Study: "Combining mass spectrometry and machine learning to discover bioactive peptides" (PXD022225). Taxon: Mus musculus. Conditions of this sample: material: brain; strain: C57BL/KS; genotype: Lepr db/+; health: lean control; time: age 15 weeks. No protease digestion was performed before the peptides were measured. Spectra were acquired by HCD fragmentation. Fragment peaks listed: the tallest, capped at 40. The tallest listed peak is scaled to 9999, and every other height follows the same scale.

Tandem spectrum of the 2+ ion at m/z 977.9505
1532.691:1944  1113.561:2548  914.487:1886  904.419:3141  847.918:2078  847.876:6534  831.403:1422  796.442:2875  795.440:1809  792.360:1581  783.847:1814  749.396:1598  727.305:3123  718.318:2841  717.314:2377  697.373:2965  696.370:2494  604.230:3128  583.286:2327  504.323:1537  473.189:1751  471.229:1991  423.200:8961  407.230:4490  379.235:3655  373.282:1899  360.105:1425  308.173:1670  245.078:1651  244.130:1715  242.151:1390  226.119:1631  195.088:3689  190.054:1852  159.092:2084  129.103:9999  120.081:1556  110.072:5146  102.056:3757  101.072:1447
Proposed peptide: HGIDPTGTYHGDSDLQLE
Confidence: probable
Precursor error: +8.2 ppm | Intensity explained: 39% | Bonds covered: 8 of 17 | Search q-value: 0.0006 | Neutral mass: 1953.886 Da | Order not fixed by the main ion series: H1-G2, T6-D14
Peak annotations:
718.318: y13(2+)
1532.691: y14
195.088: b2
308.173: b3
423.200: b4
727.305: b14(2+)
783.847: b15(2+)
847.876: b16(2+)
904.419: b17(2+)
101.072: immonium Q
102.056: immonium E
110.072: immonium H